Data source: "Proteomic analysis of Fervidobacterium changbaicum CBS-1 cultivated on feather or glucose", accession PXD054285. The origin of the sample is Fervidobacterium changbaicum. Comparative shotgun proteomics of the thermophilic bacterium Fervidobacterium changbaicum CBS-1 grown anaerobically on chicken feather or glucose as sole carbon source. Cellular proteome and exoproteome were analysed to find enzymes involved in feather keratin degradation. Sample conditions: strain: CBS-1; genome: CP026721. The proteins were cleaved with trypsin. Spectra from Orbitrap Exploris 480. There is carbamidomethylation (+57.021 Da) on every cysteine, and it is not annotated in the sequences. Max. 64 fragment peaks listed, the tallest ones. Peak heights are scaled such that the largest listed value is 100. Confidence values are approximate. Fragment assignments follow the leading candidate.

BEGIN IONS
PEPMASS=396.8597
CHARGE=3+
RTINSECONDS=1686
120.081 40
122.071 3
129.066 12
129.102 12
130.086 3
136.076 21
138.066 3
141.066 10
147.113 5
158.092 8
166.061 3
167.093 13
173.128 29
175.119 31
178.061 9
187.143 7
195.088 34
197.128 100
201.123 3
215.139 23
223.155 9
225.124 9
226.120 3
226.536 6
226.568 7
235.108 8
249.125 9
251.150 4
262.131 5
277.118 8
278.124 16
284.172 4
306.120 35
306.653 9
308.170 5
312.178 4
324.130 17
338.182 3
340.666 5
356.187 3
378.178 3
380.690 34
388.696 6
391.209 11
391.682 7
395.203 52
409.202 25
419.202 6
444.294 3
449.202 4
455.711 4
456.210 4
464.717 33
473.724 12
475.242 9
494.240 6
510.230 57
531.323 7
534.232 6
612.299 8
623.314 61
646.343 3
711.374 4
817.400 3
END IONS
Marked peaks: {"175.12": "y1", "338.18": "y2", "395.20": "y3", "510.23": "y4", "623.31": "y5", "380.69": "y6++", "817.40": "y7", "409.20": "y7++", "473.72": "y8++", "158.09": "y1-NH3", "378.18": "y3-NH3", "464.72": "y8-H2O++", "225.12": "b2-H2O", "215.14": "a2", "167.09": "int. GH-CO", "195.09": "int. GH", "223.16": "int. HI-CO", "251.15": "int. HI", "306.12": "int. EGH-H2O", "308.17": "int. GHI", "324.13": "int. EGH", "449.20": "int. IDGY", "136.08": "imm(Y)"}
Candidate: ELEGHIDGYR - near certain
Modified residues: none; Calculated mass: 1187.5571 Da; Matched intensity: 55%; Bond coverage: 8 of 9; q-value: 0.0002; Protein match: M42 family peptidase (CBS1_07220, A0AAE5XCM4); Protein's organism: Fervidobacterium changbaicum; Observed mass: 1187.557 Da; Order not shown by the fragments: E1-L2